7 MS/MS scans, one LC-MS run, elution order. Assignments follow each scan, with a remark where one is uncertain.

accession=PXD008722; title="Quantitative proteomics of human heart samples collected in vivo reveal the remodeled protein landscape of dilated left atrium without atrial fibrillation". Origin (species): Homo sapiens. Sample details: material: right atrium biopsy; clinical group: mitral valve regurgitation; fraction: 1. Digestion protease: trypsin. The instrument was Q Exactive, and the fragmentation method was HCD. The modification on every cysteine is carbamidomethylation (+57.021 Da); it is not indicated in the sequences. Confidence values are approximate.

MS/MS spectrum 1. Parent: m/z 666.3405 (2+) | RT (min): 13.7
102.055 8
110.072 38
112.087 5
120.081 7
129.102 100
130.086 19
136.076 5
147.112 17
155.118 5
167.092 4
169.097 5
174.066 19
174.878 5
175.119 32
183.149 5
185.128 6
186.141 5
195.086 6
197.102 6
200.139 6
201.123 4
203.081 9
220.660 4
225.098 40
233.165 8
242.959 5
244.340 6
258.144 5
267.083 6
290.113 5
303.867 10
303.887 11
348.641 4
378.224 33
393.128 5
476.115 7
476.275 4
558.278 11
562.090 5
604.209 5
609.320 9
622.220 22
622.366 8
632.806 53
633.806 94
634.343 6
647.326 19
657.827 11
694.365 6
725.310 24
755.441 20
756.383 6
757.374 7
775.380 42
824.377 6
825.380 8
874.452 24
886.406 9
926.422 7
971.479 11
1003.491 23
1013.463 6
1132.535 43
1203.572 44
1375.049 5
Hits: {"KAEEVQAW(+15.99)AQR": "leaning, 70%", "anything else": "doubtful, 30%"}
Precursor neutral mass: 1330.666 Da
Annotated peaks:
175.119: y1 +R
647.326: y5
775.380: y6 +Q
874.452: y7 +V
1003.491: y8 +E
1132.535: y9 +E
1203.572: y10 +A
200.139: b2 +KA
756.383: b7
558.278: y4-H2O
657.827: p-NH3^2+
102.055: imm. E
112.087: imm. R-NH3

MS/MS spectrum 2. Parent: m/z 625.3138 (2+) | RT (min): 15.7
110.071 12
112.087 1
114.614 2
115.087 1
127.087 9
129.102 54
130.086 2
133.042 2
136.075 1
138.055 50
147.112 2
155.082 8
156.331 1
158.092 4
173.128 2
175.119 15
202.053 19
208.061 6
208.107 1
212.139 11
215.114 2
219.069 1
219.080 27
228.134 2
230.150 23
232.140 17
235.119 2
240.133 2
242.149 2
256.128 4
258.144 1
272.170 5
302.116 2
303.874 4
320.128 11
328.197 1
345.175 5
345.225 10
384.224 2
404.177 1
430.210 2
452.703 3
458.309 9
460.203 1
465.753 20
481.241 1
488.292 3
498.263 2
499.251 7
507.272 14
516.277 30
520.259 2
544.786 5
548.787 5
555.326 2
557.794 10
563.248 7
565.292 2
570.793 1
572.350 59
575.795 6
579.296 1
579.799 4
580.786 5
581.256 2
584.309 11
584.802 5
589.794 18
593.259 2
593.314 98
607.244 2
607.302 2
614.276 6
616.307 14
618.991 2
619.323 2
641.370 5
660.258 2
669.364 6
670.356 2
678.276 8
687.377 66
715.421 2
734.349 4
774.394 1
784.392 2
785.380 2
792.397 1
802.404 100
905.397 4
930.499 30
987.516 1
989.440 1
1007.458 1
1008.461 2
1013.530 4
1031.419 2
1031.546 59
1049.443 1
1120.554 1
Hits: {"AM(+15.99)TKDN(+0.98)NLLGR": "confident, 99%"}
Precursor error: -0.2 ppm
Intensity explained: 73%
Precursor neutral mass: 1248.613 Da
Stretches of unproven order: none
Annotated peaks:
175.119: y1 +R
232.140: y2 +G
345.225: y3 +L
458.309: y4 +L
572.350: y5 +N
687.377: y6 +N(+0.98)
802.404: y7 +D
930.499: y8 +K
465.753: y8^2+
1031.546: y9 +T
516.277: y9^2+
589.794: y10^2+ +M(+15.99)
219.080: b2 +AM(+15.99)
320.128: b3 +T
563.248: b5 +KD
678.276: b6 +N(+0.98)
905.397: b8 +NL
158.092: y1-NH3
215.114: y2-NH3
328.197: y3-NH3
555.326: y5-NH3
670.356: y6-NH3
784.392: y7-H2O
785.380: y7-NH3
1013.530: y9-H2O
507.272: y9-H2O^2+
557.794: y10-CH4SO^2+
580.786: y10-H2O^2+
155.082: b2-CH4SO
256.128: b3-CH4SO
302.116: b3-H2O
384.224: b4-CH4SO
430.210: b4-H2O
499.251: b5-CH4SO
614.276: b6-CH4SO
660.258: b6-H2O
593.314: p-CH4SO^2+
616.307: p-H2O^2+
212.139: int(TK-H2O)
228.134: int(NL)
230.150: int(TK)
345.175: int(TKD)
460.203: int(TKDN(+0.98))
112.087: imm. R-NH3

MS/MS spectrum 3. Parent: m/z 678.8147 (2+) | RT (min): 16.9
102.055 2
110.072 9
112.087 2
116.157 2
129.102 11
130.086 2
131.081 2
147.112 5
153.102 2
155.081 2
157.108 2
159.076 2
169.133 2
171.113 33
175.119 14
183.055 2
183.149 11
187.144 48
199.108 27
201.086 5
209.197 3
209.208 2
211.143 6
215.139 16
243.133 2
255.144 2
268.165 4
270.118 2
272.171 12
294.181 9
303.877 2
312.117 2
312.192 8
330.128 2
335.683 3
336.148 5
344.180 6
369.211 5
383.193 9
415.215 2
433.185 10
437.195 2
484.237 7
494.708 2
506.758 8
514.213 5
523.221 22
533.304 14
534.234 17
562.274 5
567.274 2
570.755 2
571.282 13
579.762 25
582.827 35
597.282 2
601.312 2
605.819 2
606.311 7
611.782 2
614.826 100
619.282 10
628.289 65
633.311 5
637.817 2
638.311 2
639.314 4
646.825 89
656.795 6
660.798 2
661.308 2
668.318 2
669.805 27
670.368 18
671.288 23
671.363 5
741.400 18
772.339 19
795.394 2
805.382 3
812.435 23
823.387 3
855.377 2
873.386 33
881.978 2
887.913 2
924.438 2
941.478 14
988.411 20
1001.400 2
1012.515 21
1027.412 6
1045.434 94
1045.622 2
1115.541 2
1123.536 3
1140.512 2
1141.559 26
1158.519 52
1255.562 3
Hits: no peptide assigned
Precursor neutral mass: 1355.615 Da

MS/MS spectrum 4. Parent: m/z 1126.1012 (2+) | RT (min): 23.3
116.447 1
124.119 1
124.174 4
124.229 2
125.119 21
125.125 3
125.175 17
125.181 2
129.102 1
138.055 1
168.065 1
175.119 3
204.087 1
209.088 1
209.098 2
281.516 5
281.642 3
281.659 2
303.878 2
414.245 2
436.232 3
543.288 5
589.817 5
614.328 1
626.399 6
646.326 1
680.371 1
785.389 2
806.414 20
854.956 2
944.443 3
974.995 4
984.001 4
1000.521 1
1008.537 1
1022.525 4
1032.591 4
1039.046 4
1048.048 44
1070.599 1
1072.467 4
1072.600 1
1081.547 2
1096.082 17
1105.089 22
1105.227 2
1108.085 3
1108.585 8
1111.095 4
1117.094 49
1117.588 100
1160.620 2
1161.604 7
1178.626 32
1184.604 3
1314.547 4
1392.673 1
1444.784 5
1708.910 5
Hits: {"KREEAPSLRP(+15.99)APPPISGGGYR": "doubtful, 35%", "anything else": "leaning, 65%"}
Precursor neutral mass: 2250.188 Da
Annotated peaks:
175.119: y1 +R
806.414: y8
1000.521: y10 +PP
1184.604: y12 +P(+15.99)A
1708.910: y17
854.956: y17^2+
984.001: y19^2+ +EE
414.245: b3 +KRE
543.288: b4 +E
614.328: b5 +A
1039.046: b20^2+
974.995: y19-H2O^2+
1117.094: p-H2O^2+
1117.588: p-NH3^2+

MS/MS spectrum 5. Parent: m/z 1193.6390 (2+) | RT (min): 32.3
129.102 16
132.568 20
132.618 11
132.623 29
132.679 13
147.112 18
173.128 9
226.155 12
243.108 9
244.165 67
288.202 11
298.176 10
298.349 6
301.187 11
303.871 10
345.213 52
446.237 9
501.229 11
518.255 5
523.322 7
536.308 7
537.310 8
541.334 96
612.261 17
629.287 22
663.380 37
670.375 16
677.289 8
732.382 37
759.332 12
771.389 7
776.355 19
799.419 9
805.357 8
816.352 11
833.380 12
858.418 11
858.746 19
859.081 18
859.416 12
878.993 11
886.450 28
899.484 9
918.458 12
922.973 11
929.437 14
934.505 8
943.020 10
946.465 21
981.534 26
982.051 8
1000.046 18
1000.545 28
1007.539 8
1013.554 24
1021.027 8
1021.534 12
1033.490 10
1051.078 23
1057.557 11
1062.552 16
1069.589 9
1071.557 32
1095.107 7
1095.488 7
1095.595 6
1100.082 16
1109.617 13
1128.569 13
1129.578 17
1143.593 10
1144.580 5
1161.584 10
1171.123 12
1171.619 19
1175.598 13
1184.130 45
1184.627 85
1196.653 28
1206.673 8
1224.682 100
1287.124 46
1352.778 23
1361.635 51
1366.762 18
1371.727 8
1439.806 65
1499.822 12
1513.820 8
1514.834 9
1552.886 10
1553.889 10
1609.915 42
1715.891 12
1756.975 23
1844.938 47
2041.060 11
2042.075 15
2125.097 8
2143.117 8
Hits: {"VSAENQFGISKPLKSEEPVTPK via the M+1 peak": "confident, 99%"}
Intensity explained: 64%
Precursor neutral mass: 2385.263 Da (M+1 peak)
Stretches of unproven order: A3-E4, P12-L13, P18-V19
Annotated peaks:
147.112: y1 +K
244.165: y2 +P
345.213: y3 +T
541.334: y5 +PV
670.375: y6 +E
799.419: y7 +E
886.450: y8 +S
1224.682: y11 +PLK
1352.778: y12 +K
1439.806: y13 +S
1552.886: y14 +I
1609.915: y15 +G
1756.975: y16 +F
878.993: y16^2+
943.020: y17^2+ +Q
1000.046: y18^2+ +N
1100.082: y20^2+ +AE
1143.593: y21^2+ +S
501.229: b5
629.287: b6 +Q
776.355: b7 +F
833.380: b8 +G
946.465: b9 +I
1033.490: b10 +S
1161.584: b11 +K
1371.727: b13 +PL
1499.822: b14 +K
1715.891: b16 +SE
1844.938: b17 +E
922.973: b17^2+
2041.060: b19 +PV
1021.027: b19^2+
1071.557: b20^2+ +T
129.102: y1-H2O
226.155: y2-H2O
523.322: y5-H2O
1109.617: y10-H2O
1206.673: y11-H2O
934.505: y17-NH3^2+
612.261: b6-NH3
759.332: b7-NH3
816.352: b8-NH3
929.437: b9-NH3
2125.097: b20-NH3
1062.552: b20-H2O^2+
1184.130: p-H2O^2+
1184.627: p-NH3^2+
243.108: int(NQ)
298.176: int(PVT)
446.237: int(QFGI)
1000.545: y18^2+ iso1
1021.534: b19^2+ iso1
1553.889: y14 iso1
2042.075: b19 iso1

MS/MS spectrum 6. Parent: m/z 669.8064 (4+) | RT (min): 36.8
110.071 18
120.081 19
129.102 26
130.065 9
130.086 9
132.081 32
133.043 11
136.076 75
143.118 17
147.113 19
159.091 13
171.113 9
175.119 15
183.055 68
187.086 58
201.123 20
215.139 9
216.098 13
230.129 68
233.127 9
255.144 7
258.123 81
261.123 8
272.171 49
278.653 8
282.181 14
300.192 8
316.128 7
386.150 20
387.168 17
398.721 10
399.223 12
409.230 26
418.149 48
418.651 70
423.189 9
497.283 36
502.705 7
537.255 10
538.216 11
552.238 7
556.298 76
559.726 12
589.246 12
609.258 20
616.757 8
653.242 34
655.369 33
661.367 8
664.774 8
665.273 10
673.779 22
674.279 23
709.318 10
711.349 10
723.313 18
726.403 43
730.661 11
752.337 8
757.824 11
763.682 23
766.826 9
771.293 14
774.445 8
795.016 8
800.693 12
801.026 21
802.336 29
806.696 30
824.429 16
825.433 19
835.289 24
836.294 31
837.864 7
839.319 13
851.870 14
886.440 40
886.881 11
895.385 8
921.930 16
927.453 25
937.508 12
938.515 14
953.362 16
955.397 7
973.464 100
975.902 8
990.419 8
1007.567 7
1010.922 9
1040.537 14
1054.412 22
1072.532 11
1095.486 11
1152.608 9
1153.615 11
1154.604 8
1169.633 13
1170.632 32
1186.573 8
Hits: {"AWEVDTCRGHYNNVSCAVFHPR via the M+1 peak": "confident, 99%"}
Intensity explained: 45%
Precursor neutral mass: 2675.196 Da (M+1 peak)
Stretches of unproven order: A1-W2, D5-N12
Annotated peaks:
175.119: y1 +R
272.171: y2 +P
409.230: y3 +H
556.298: y4 +F
278.653: y4^2+
655.369: y5 +V
726.403: y6 +A
886.440: y7 +C
973.464: y8 +S
1072.532: y9 +V
1186.573: y10 +N
1095.486: y18^2+
730.661: y18^3+
763.682: y19^3+ +V
806.696: y20^3+ +E
258.123: b2 +AW
387.168: b3 +E
802.336: b13^2+
851.870: b14^2+ +V
895.385: b15^2+ +S
1010.922: b17^2+ +CA
674.279: b17^3+
255.144: y2-NH3
886.881: b15-NH3^2+
230.129: a2
143.118: int(AV-CO)
171.113: int(AV)
316.128: int(WE)
110.071: imm. H
120.081: imm. F
133.043: imm. C(cam)
136.076: imm. Y
159.091: imm. W

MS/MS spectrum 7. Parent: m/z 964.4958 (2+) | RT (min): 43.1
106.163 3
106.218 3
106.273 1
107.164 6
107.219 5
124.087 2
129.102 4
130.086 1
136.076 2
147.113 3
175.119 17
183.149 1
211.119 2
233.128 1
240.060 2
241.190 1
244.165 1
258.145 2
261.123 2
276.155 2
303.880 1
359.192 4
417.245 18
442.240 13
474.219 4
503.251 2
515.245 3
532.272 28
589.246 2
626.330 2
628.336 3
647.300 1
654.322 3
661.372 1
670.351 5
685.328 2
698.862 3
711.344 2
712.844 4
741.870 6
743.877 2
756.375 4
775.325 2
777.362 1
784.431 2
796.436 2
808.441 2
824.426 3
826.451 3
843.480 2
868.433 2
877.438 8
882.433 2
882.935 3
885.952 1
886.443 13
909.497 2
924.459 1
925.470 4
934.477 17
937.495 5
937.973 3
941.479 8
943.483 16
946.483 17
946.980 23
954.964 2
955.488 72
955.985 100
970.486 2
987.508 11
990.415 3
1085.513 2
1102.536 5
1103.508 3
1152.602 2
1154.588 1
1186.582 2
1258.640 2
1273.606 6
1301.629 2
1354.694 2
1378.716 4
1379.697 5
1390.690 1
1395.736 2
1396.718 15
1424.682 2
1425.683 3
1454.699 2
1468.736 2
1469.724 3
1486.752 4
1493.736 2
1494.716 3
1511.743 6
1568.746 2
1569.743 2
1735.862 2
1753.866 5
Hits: {"ARVDVERDNLLDDLQ(+0.98)R": "confident, 98%"}
Precursor error: +0.6 ppm
Intensity explained: 61%
Precursor neutral mass: 1926.977 Da
Stretches of unproven order: A1-D4, V5-E6, N9-L11, L14-Q15
Annotated peaks:
175.119: y1 +R
417.245: y3 +LQ(+0.98)
532.272: y4 +D
647.300: y5 +D
987.508: y8 +NLL
1102.536: y9 +D
1258.640: y10 +R
1486.752: y12 +VE
743.877: y12^2+
442.240: b4
670.351: b6 +VE
826.451: b7 +R
941.479: b8 +D
1396.718: b12
698.862: b12^2+
1511.743: b13 +D
756.375: b13^2+
1753.866: b15 +LQ(+0.98)
877.438: b15^2+
515.245: y4-NH3
970.486: y8-NH3
1085.513: y9-NH3
1468.736: y12-H2O
1469.724: y12-NH3
211.119: b2-NH3
808.441: b7-H2O
924.459: b8-NH3
1378.716: b12-H2O
1379.697: b12-NH3
1493.736: b13-H2O
1494.716: b13-NH3
1735.862: b15-H2O
868.433: b15-H2O^2+
955.488: p-H2O^2+
955.985: p-NH3^2+